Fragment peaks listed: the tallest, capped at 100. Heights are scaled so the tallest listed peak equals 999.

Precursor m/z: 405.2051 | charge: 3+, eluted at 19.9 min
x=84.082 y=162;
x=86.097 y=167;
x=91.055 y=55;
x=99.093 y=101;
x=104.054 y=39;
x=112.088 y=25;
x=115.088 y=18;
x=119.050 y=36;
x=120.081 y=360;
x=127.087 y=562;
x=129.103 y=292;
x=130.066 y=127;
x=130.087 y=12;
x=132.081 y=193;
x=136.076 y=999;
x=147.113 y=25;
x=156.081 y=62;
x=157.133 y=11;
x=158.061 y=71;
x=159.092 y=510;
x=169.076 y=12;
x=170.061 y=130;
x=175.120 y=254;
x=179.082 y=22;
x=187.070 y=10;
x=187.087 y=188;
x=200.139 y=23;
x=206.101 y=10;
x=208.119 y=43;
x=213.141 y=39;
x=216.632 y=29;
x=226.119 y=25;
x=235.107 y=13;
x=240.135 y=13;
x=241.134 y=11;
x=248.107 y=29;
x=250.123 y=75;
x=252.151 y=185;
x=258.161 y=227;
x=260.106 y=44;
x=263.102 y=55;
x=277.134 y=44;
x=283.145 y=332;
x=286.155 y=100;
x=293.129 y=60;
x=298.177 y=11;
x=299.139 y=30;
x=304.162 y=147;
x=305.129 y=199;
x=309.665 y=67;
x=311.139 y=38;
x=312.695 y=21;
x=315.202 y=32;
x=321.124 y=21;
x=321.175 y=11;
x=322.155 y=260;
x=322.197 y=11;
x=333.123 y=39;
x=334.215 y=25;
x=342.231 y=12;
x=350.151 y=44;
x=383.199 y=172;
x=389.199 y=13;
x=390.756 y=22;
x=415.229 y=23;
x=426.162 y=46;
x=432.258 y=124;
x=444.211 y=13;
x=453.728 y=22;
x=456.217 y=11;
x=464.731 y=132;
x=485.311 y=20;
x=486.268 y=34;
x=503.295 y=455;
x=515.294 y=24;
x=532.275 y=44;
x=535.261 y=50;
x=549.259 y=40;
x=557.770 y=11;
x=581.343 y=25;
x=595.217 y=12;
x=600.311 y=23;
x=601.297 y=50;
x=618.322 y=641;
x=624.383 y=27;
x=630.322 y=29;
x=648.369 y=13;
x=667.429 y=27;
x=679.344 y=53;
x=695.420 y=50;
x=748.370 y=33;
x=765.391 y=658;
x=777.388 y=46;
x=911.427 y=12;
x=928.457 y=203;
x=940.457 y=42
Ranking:
1. VWYFDAKER [firm]
Backbone bonds with an ion: 8 of 8
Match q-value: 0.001
Source protein: Prolyl hydroxylase EGLN2 (EGLN2, Q96KS0)
Residues: 372-380
Order not shown by the fragments: none
Marked peaks: 175.120: y1 | 304.162: y2 | 432.258: y3 | 216.632: y3++ | 503.295: y4 | 252.151: y4++ | 618.322: y5 | 309.665: y5++ | 765.391: y6 | 383.199: y6++ | 928.457: y7 | 464.731: y7++ | 557.770: y8++ | 286.155: b2 | 415.229: y3-NH3 | 208.119: y3-NH3++ | 486.268: y4-NH3 | 600.311: y5-H2O | 601.297: y5-NH3 | 748.370: y6-NH3 | 911.427: y7-NH3 | 456.217: y7-NH3++ | 549.259: y8-NH3++ | 258.161: a2 | 187.070: internal DA | 200.139: internal AK | 235.107: internal FD-CO | 263.102: internal FD | 283.145: internal YF-CO | 311.139: internal YF | 322.155: internal WY-CO | 350.151: internal WY | 444.211: internal DAKE | 84.082: K-NH3 immonium | 112.088: R-NH3 immonium | 120.081: F immonium | 136.076: Y immonium | 159.092: W immonium

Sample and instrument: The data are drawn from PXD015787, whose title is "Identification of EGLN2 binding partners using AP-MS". Sample from Homo sapiens. Peptides were produced with trypsin as the protease. MS instrument: Q Exactive | fragmentation: HCD.